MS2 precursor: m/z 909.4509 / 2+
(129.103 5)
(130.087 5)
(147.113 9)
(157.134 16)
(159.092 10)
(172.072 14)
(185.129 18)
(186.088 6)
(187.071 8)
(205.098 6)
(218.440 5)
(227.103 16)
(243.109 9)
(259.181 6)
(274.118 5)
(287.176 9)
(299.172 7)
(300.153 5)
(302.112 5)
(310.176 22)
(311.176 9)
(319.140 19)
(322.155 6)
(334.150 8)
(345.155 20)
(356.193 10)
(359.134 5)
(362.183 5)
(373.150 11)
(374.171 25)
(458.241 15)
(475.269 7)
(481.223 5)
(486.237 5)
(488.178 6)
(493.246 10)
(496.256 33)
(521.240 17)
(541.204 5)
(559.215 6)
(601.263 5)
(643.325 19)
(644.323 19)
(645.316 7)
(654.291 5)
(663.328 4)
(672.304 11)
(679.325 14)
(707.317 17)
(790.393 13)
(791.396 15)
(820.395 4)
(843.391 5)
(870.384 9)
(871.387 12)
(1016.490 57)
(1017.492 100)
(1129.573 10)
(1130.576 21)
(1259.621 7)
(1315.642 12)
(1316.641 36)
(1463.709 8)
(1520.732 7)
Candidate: LANGFGEIPEFFWYK - 0.99
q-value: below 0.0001
Protein: Larval serum protein 1 gamma chain (Lsp1gamma, P11997)
Position in protein: 337-351
Matched peaks:
129.103,y1-H2O
130.087,y1-NH3
147.113,y1
157.134,a2
159.092,immonium W
185.129,b2
243.109,internal-ANG
299.172,b3
300.153,internal-GEI
310.176,y2
319.140,internal-NGF
356.193,b4
374.171,internal-PEF
481.223,internal-FFW
486.237,b5-NH3
496.256,y3
521.240,internal-PEFF
643.325,y4
672.304,b7-NH3
707.317,internal-PEFFW
790.393,y5
870.384,internal-PEFFWY
1016.490,y7
1129.573,y8
1315.642,y10

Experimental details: Origin (species): Drosophila melanogaster. Sample conditions: material: flight muscle. Proteins were subjected to digestion with trypsin. Note that the data were acquired on Q Exactive HF with HCD fragmentation.